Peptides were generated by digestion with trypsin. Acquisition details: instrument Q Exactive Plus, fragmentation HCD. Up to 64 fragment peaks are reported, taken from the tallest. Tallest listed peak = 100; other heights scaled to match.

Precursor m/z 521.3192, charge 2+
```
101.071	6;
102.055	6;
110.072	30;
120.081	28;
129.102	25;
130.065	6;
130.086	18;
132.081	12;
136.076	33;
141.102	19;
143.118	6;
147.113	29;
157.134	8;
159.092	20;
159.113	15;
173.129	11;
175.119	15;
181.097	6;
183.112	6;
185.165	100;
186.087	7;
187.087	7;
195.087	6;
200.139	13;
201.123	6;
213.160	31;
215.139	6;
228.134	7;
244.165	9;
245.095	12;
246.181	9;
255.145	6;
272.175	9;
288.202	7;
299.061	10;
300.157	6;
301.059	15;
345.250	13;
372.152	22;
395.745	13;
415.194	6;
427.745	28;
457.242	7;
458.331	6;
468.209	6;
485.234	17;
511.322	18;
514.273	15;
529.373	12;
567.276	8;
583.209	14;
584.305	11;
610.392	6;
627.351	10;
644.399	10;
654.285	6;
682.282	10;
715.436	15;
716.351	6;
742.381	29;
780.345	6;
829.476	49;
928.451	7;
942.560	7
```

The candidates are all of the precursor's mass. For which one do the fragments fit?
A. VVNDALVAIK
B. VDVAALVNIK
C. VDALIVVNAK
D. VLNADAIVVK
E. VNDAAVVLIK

D fits best.

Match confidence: 99%
Annotation:
ion	m/z
a2	185.165
y8	829.476
b2	213.160
y1	147.113
y1-H2O	129.102
int(NADA)	372.152
y1-NH3	130.086
y7	715.436
y3	345.250
y5	529.373
b6	584.305
y6	644.399
y2	246.181
b6-NH3	567.276
y9	942.560
y4	458.331
int(DAI)	300.157